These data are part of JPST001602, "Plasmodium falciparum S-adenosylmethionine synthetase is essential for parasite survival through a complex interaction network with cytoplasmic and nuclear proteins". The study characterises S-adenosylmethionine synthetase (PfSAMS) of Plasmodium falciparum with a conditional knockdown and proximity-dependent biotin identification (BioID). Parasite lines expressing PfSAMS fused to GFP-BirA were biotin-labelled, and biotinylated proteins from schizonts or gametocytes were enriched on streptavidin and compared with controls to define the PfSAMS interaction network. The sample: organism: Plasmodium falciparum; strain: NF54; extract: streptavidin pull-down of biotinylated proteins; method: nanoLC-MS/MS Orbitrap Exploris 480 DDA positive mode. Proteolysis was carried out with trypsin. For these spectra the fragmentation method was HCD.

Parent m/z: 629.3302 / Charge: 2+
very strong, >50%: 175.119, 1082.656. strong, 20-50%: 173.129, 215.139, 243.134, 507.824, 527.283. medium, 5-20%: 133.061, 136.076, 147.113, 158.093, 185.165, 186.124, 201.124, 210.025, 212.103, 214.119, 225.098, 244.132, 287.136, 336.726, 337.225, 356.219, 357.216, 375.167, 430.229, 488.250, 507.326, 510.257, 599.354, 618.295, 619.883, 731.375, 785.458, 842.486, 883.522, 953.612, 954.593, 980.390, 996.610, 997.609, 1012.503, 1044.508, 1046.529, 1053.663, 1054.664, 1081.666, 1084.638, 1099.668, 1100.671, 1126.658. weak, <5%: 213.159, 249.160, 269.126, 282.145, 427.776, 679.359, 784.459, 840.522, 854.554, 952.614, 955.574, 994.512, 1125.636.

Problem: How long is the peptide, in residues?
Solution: 11 residues.

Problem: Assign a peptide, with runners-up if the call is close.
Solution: KDPNYIPPSIN
Conf.: 99%

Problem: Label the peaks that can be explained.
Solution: [(133.061, "y1"), (136.076, "immonium Y"), (244.132, "b2"), (430.229, "y4"), (510.257, "y5-NH3"), (527.283, "y5"), (618.295, "b5"), (731.375, "b6"), (994.512, "b9-H2O"), (1012.503, "b9")]

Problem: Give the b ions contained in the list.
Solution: b2, b5, b6 and b9.

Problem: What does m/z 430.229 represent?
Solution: That's y4 at m/z 430.229, in other words the last 4 residues (PSIN), charge 1+.

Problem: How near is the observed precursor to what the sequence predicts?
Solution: +4.6 ppm, based on a calculated m/z of 629.3273.